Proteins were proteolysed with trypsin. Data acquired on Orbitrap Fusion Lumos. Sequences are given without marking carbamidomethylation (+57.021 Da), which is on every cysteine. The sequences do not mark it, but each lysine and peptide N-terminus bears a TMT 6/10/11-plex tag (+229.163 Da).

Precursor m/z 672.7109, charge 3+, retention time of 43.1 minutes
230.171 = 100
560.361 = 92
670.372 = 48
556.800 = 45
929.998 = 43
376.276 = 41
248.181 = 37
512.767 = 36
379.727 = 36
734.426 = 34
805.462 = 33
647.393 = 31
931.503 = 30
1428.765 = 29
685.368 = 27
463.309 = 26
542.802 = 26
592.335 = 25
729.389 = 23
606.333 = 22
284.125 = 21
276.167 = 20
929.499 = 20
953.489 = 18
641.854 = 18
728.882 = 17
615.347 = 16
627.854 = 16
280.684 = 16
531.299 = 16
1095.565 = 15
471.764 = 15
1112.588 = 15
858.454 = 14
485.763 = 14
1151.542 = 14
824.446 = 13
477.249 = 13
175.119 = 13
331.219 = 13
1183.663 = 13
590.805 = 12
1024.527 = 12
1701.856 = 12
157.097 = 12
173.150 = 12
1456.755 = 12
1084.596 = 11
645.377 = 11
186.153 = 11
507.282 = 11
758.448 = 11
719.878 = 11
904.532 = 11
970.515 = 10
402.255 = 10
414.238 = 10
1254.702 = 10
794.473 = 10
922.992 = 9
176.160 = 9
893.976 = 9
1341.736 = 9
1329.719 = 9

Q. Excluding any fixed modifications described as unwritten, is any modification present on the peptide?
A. None to report.

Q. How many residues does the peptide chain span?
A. It contains 16 residues.

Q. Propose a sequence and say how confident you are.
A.
1. TAERPGEAAVASSPSK (high, 99%)

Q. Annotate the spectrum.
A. y1 376.276 | y2 463.309 | y3 560.361 | y3++ 280.684 | y4 647.393 | y5 734.426 | y6 805.462 | y7 904.532 | y12 1329.719 | b1 331.219 | b2 402.255 | b3 531.299 | b7 970.515 | b7++ 485.763 | b9 1112.588 | b9++ 556.800 | b10++ 606.333 | b11++ 641.854 | b12++ 685.368 | b13 1456.755 | b13++ 728.882 | b4-NH3 670.372 | b6-NH3 824.446 | b7-NH3 953.489 | b7-NH3++ 477.249 | b8-NH3 1024.527 | b8-NH3++ 512.767 | b9-NH3 1095.565 | b13-H2O++ 719.878 | a9 1084.596 | a13 1428.765 | int. PGE 284.125 | intact tag 230.171 | b13++ 13C 729.389

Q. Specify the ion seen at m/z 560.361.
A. At m/z 560.361: y3, corresponding to the last 3 residues (PSK), charge 1+.

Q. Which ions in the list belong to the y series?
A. y1, y2, y3, y4, y5, y6, y7 and y12.